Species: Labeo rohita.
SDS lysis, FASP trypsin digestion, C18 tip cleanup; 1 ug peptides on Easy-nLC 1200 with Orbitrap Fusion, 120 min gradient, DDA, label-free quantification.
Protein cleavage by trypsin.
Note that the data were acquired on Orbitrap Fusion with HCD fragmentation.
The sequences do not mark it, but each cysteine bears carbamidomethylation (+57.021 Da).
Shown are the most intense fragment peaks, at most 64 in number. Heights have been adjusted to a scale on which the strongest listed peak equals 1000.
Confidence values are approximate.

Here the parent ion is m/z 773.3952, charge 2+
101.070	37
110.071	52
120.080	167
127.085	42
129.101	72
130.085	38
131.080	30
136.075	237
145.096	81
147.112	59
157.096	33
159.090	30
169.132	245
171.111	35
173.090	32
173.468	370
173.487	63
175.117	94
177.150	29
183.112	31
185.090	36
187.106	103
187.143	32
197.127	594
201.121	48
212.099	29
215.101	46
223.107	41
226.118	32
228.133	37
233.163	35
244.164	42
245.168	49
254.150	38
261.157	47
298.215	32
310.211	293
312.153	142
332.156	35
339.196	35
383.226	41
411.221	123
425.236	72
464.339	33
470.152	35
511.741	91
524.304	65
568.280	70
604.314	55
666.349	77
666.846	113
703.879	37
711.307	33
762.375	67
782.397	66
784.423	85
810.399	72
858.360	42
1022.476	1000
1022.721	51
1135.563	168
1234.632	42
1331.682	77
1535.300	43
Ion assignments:
- 1022.476: y10
- 310.211: internal PVL
- 1135.563: y11
- 312.153: b3
- 411.221: b4
- 187.106: a2
- 511.741: y10 2+
- 1331.682: y13
- 666.349: y6
- 425.236: internal VLPN(deam)
- 810.399: y8
- 129.101: y1-H2O
- 568.280: y11 2+
- 524.304: b5
- 147.112: y1
- 215.101: b2
- 1234.632: y12
- 383.226: a4
- 130.085: y1-NH3
Peptide matches:
- DVPVLPN(deam)GSSMTSIK (near certain)
Mods: deamidation on N7; Theoretical neutral mass: 1544.7756 Da; Source protein: Smoothelin isoform X1 (ROHU_017647, A0A498NBN5); Neutral mass: 1544.776 Da